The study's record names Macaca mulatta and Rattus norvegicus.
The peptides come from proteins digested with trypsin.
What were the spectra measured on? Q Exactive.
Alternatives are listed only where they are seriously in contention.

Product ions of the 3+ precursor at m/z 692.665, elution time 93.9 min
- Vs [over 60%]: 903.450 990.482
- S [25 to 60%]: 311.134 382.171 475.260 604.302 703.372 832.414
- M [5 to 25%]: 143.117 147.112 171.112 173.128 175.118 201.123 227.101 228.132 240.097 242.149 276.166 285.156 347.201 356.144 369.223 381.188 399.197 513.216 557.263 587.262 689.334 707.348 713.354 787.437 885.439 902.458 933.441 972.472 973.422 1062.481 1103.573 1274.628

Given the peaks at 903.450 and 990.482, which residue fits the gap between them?
Difference 87.032, in line with serine (S) (residue mass 87.032).

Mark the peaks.
175.118 y(1) +R; 276.166 y(2) +T; 347.201 y(3) +A; 475.260 y(4) +Q; 604.302 y(5) +E; 703.372 y(6) +V; 832.414 y(7) +E; 903.450 y(8) +A; 990.482 y(9) +S; 1103.573 y(10) +L; 1274.628 y(12) +GN; 399.197 b(4); 587.262 b(6) +MG; 973.422 b(10); 885.439 y(8)-H2O; 972.472 y(9)-H2O; 240.097 b(2)-NH3; 311.134 b(3)-NH3; 381.188 b(4)-H2O; 382.171 b(4)-NH3; 513.216 b(5)-NH3; 173.128 internal-LS-CO; 201.123 internal-LS; 228.132 internal-NL; 285.156 internal-GNL

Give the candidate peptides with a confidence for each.
QQAAMGSQGNLSAEVEQATR
Probability: 0.99
Other candidates: -

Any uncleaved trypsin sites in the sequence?
The peptide contains none.

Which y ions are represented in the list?
y1, y2, y3, y4, y5, y6, y7, y8, y9, y10 and y12.

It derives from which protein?
V-type proton ATPase subunit G 2 (ATP6V1G2, Q5TM18, Macaca mulatta), residues 59 to 78 (shared; other genes: 2).

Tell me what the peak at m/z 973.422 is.
mz=973.422; ion=b(10); description=the first 10 residues (QQAAMGSQGN), charge 1+